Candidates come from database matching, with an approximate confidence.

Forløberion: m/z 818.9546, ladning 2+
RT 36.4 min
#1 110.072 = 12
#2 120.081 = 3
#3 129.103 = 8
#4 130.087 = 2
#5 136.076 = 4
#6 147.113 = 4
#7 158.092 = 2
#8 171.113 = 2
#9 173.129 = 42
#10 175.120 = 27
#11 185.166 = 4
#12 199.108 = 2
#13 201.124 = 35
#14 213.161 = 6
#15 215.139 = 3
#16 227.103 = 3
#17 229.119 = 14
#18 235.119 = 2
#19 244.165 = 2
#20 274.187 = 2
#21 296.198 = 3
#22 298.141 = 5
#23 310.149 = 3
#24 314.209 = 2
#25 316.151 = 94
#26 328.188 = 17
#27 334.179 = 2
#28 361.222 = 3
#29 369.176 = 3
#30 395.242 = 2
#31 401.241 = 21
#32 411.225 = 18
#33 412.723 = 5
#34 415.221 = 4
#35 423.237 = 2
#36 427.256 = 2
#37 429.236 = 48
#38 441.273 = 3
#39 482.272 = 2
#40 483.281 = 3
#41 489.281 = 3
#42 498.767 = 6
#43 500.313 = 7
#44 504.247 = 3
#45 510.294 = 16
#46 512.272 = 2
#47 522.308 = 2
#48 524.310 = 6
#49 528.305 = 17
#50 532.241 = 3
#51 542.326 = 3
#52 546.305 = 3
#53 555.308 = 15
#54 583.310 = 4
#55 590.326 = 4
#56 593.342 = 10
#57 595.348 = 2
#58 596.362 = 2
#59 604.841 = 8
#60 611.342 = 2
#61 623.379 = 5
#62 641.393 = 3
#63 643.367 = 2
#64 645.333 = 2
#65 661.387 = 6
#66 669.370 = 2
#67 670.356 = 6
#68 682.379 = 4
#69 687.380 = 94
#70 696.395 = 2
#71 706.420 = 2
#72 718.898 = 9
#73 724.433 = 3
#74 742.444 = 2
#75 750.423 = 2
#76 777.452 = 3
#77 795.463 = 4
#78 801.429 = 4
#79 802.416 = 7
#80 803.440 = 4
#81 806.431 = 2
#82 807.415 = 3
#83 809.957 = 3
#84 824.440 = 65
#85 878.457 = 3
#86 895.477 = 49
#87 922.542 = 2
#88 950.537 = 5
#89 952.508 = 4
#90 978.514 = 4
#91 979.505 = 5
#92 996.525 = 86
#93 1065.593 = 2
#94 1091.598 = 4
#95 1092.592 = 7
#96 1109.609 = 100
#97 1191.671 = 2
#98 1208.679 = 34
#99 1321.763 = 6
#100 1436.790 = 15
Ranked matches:
#1 TVDLVLTAHPTQSVR: 99%
Mods: none | Backbone bonds with an ion: 13 of 14 | Observed mass: 1635.895 Da | Cleavage: one end was not made by the enzyme | Order not fixed by the main ion series: T1-V2
Matched peaks:
110.072	imm(H)
158.092	y(1)-NH3
171.113	internal PT-CO
173.129	a(2)
175.120	y(1)
185.166	internal LV-CO
199.108	internal PT
201.124	b(2)
213.161	internal LV
215.139	internal LT
229.119	internal DL
235.119	internal HP
274.187	y(2)
296.198	internal VLT-H2O
298.141	b(3)-H2O
314.209	internal VLT
316.151	b(3)
328.188	internal VDL
361.222	y(3)
401.241	a(4)
411.225	b(4)-H2O
412.723	y(7)++
423.237	internal LTAH
427.256	internal VDLV
429.236	b(4)
441.273	internal DLVL
489.281	y(4)
498.767	y(9)++
510.294	b(5)-H2O
528.305	b(5)
546.305	y(10)-H2O++
555.308	y(10)++
590.326	y(5)
604.841	y(11)++
623.379	b(6)-H2O
641.393	b(6)
661.387	y(12)++
669.370	y(6)-H2O
670.356	y(6)-NH3
687.380	y(6)
718.898	y(13)++
724.433	b(7)-H2O
742.444	b(7)
795.463	b(8)-H2O
806.431	y(7)-H2O
807.415	y(7)-NH3
809.957	precursor-H2O++
824.440	y(7)
878.457	y(8)-NH3
895.477	y(8)
922.542	a(9)
950.537	b(9)
978.514	y(9)-H2O
979.505	y(9)-NH3
996.525	y(9)
1091.598	y(10)-H2O
1092.592	y(10)-NH3
1109.609	y(10)
1208.679	y(11)
1321.763	y(12)
1436.790	y(13)

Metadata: Digestion was done with trypsin. The experiment used HCD for fragmentation.